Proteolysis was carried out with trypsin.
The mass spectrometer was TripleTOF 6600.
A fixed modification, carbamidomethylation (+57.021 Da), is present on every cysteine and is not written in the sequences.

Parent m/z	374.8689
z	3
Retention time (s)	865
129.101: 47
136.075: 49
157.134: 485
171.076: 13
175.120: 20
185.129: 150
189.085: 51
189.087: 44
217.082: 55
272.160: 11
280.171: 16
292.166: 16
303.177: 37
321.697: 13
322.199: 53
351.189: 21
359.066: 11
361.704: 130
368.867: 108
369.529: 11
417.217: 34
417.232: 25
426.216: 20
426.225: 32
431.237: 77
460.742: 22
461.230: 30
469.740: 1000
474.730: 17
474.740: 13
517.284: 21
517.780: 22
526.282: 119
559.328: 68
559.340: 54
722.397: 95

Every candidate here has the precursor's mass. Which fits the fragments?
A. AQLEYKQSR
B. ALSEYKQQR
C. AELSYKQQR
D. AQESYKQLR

B fits best. The counts of b and y ions that match are 4 for A, 13 for B, 9 for C and 3 for D.

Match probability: 0.99
Annotated peaks:
| m/z | ion |
|---|---|
| 469.74 | y7++ |
| 157.13 | a2 |
| 185.13 | b2 |
| 361.70 | y5++ |
| 526.28 | y8++ |
| 368.87 | prec-H2O+++ |
| 722.40 | y5 |
| 431.24 | y3 |
| 559.33 | y4 |
| 217.08 | internal SE |
| 136.08 | imm Y |
| 189.09 | internal SE-CO |
| 303.18 | y2 |
| 417.22 | y6-H2O++ |
| 426.23 | y6++ |
| 461.23 | y7-NH3++ |
| 460.74 | y7-H2O++ |
| 517.78 | y8-H2O++ M+1 |
| 351.19 | y8+++ |
| 517.28 | y8-H2O++ |
| 175.12 | y1 |
| 280.17 | y4++ |
| 292.17 | internal YK |
| 474.74 | b8++ |
| 272.16 | b3 |